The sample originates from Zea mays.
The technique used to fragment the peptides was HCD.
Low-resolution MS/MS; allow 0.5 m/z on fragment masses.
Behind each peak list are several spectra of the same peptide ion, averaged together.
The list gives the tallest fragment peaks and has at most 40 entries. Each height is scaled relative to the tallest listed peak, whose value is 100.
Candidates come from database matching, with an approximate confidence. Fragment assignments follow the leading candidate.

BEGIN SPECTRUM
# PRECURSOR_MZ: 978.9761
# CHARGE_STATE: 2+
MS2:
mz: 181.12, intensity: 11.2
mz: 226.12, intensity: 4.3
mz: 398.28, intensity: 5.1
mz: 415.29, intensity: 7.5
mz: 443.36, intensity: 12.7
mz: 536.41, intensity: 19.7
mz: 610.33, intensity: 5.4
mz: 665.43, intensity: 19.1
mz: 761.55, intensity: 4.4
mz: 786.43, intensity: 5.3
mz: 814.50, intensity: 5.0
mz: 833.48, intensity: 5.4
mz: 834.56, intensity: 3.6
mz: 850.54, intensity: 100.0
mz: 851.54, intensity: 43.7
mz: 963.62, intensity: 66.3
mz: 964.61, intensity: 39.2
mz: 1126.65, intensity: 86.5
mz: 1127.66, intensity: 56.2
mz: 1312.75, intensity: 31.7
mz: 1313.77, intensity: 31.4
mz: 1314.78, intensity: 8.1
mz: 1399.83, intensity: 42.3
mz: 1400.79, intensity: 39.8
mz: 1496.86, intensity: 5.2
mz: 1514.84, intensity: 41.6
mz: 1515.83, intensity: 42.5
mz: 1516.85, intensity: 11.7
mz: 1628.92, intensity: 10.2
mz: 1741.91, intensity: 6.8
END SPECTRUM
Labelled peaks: a4 (415.29); b4 (443.36); y4 (536.41); y5 (665.43); y7-17 (833.48); y7-17 iso1 (834.56); y7 (850.54); y7 iso1 (851.54); y8 (963.62); y8 iso1 (964.61); y9 (1126.65); y9 iso1 (1127.66); y10 (1312.75); y10 iso1 (1313.77); y11 (1399.83); y11 iso1 (1400.79); y12-18 (1496.86); y12 (1514.84); y12 iso1 (1515.83); y14 (1741.91)
ID: SQNLDSWYLGQEVYVR - 0.99
Modified residues: none; Explained intensity: 91%; Order taken from the database: S1-Q2, N3-L4, G10-Q11, V13-R16